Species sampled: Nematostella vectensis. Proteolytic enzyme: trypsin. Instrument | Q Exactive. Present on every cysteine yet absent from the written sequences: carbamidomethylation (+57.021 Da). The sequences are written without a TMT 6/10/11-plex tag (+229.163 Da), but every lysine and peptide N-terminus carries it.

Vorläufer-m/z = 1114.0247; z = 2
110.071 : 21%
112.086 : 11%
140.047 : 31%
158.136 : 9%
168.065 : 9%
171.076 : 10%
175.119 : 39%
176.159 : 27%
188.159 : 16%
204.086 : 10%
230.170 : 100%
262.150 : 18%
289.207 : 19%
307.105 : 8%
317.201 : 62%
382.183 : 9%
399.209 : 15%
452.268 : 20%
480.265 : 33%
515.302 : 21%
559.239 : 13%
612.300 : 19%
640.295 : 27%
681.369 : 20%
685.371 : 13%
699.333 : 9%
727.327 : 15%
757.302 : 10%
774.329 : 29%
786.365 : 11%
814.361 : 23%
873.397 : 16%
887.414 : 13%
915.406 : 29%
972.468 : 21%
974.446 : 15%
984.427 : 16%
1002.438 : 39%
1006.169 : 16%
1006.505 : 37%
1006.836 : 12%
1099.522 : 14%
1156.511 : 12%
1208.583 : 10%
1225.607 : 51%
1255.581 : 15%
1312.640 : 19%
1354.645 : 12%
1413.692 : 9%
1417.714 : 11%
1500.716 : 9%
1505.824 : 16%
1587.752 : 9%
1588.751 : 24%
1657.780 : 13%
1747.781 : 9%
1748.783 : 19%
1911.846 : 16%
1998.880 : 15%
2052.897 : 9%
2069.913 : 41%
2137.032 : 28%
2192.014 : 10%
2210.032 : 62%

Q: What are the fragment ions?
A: 175.119: y1 +R; 262.150: y2 +S; 399.209: y3 +H; 559.239: y4 +C; 774.329: y6 +SQ; 873.397: y7 +V; 972.468: y8 +V; 1225.607: y11 +PGV; 1312.640: y12 +S; 1413.692: y13 +T; 1500.716: y14 +S; 1587.752: y15 +S; 1747.781: y16 +C; 317.201: b1 +S; 480.265: b2 +Y; 640.295: b3 +C; 727.327: b4 +S; 814.361: b5 +S; 915.406: b6 +T; 1002.438: b7 +S; 1156.511: b9 +PG; 1255.581: b10 +V; 1354.645: b11 +V; 382.183: y3-17; 757.302: y6-17; 1208.583: y11-17; 984.427: b7-18; 974.446: b16-18(2+); 289.207: a1; 452.268: a2; 612.300: a3; 699.333: a4; 786.365: a5; 887.414: a6; 110.071: Imm-H; 112.086: Imm-R-17; 230.170: tag ion

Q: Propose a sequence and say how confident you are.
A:
  SYCSSTSPGVVVSQCHSR | high